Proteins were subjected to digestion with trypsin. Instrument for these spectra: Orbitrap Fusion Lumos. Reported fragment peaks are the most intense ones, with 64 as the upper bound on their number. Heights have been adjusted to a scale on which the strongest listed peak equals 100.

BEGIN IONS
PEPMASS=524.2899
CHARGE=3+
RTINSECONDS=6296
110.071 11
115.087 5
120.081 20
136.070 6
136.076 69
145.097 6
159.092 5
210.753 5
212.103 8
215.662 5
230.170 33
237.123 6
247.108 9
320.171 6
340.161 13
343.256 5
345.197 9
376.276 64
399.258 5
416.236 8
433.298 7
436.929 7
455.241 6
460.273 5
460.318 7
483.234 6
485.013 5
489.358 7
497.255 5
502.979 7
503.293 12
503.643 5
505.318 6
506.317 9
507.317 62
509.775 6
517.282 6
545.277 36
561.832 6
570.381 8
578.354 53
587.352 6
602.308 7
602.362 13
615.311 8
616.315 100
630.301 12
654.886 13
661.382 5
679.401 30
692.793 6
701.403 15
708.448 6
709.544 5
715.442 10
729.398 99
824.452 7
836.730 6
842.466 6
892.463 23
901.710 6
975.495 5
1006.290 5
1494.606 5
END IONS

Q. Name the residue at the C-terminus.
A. K = lysine.

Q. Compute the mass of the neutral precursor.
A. A neutral mass of 1569.848 Da follows from (m/z − 1.00728) × 3.

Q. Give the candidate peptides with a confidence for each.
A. [+229.1629]-DAEALYTAMK[+229.1629]
Match confidence: almost certain, 99%

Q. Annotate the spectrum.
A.
mz,ion
136.076,imm(Y)
230.170,whole tag
345.197,b1
376.276,y1
416.236,b2
507.317,y2
517.282,a3
545.277,b3
578.354,y3
616.315,b4
679.401,y4
701.403,a5
729.398,b5
824.452,y5-H2O
842.466,y5
892.463,b6
975.495,b7-H2O

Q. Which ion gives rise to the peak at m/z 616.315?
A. What appears at m/z 616.315 is b4, namely the first 4 residues (DAEA), charge 1+.

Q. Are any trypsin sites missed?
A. Zero.